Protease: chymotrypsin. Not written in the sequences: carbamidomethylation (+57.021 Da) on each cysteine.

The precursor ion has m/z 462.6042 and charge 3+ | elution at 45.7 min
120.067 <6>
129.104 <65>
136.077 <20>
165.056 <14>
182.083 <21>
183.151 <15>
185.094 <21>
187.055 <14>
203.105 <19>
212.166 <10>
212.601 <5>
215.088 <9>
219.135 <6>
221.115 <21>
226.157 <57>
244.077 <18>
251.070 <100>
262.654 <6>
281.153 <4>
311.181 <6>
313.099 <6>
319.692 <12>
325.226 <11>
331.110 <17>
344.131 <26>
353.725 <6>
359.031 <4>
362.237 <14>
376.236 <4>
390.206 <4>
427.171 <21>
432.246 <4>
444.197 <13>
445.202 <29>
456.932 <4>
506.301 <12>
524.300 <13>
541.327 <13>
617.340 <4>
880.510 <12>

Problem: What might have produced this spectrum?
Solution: KARGQPLEPKVY (0.99)

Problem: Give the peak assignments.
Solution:
y1 182.083
y2 281.153
y4 506.301
b5 541.327
b6²⁺ 319.692
b7²⁺ 376.236
b8 880.510
y5-H2O 617.340
b5-NH3 524.300
b5-NH3²⁺ 262.654
b6-NH3²⁺ 311.181
b8-NH3²⁺ 432.246
parent-NH3³⁺ 456.932
internal-PKV 325.226
imm. Y 136.077

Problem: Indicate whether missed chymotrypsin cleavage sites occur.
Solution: 1 left uncut: after L7.

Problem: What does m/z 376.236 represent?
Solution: The ion b7²⁺ gives the peak at m/z 376.236; it corresponds to the first 7 residues (KARGQPL), charge 2+.